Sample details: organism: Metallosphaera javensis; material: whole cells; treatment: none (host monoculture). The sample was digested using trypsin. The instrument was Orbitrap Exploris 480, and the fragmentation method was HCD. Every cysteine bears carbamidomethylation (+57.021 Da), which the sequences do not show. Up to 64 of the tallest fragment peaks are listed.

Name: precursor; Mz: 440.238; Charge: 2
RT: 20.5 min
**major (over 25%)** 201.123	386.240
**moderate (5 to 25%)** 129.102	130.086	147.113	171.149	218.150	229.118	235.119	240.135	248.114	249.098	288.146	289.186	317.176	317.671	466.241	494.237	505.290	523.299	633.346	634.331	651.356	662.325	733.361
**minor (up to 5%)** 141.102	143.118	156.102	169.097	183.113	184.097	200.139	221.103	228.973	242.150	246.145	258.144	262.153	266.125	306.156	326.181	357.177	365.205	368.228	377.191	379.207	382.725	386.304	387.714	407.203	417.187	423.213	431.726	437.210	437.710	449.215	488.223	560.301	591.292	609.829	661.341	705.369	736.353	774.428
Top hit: DLQHPAAK
Posterior probability: 0.99
Elemental formula: C38H62N12O12
Theoretical neutral mass: 878.4610 Da
Share of listed intensity explained: 77%
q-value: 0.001
Specificity: one end was not made by the enzyme
Order not fixed by the main ion series: none
Peak assignments: {"147.11": "y1", "218.15": "y2", "289.19": "y3", "386.24": "y4", "523.30": "y5", "262.15": "y5 2+", "651.36": "y6", "326.18": "y6 2+", "382.73": "y7 2+", "229.12": "b2", "357.18": "b3", "494.24": "b4", "591.29": "b5", "662.33": "b6", "733.36": "b7", "129.10": "y1-H2O", "130.09": "y1-NH3", "200.14": "y2-H2O", "368.23": "y4-H2O", "634.33": "y6-NH3", "317.67": "y6-NH3 2+", "201.12": "a2", "466.24": "a4", "705.37": "a7", "431.73": "p-NH3 2+", "141.10": "internal PA-CO", "169.10": "internal PA", "235.12": "internal HP", "240.14": "internal PAA", "242.15": "internal LQ", "266.13": "internal QH", "306.16": "internal HPA", "377.19": "internal HPAA", "379.21": "internal LQH"}